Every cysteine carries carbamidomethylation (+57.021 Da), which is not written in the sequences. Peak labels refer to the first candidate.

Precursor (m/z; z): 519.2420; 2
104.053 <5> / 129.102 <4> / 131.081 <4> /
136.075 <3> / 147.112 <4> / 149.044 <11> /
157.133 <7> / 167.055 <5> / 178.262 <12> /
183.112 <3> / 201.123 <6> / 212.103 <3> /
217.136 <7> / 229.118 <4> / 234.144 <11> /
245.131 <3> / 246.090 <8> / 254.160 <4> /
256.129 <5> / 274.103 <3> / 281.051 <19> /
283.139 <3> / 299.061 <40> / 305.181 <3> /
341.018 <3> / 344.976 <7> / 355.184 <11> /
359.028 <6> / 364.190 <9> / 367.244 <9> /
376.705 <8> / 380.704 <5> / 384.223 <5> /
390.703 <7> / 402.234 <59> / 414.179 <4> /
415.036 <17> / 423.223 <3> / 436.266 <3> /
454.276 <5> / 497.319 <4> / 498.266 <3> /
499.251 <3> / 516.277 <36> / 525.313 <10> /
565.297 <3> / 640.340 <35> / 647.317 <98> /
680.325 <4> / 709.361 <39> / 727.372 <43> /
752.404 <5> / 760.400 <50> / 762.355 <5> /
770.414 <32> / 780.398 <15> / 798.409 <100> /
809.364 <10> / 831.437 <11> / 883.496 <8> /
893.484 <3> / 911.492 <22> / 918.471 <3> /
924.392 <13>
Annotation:
ion	m/z
y1-H2O	129.102
y1	147.112
a2	201.123
b2	229.118
y3	423.223
y5	565.297
y6	680.325
y7	809.364
y8	924.392
Peptide candidates:
1. LDEDAAFEK	0.90
Monoisotopic mass: 1036.4713 Da | Precursor error: -1.8 ppm | Protein: Ankyrin 2 (ANK2, A0A2I3MZ30) | Order not fixed by the main ion series: F7-E8
Looks chimeric with: RPISADSAIMNPASK [z=3] - y2 234.144, b2 254.160, y3 305.181, b3 367.244, y4 402.234, b4 454.276, y5 516.277, b5 525.313, b6 640.340, y6 647.317, b7 727.372, y7 760.400, b8 798.409, y8 831.437, b9 911.492, y9 918.471

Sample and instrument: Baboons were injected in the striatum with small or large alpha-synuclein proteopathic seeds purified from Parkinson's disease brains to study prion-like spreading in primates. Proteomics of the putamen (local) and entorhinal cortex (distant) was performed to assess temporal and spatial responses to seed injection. Sample details: organism: Papio (baboon). Enzyme used for proteolysis: trypsin. These are HCD spectra acquired on Orbitrap Fusion Lumos.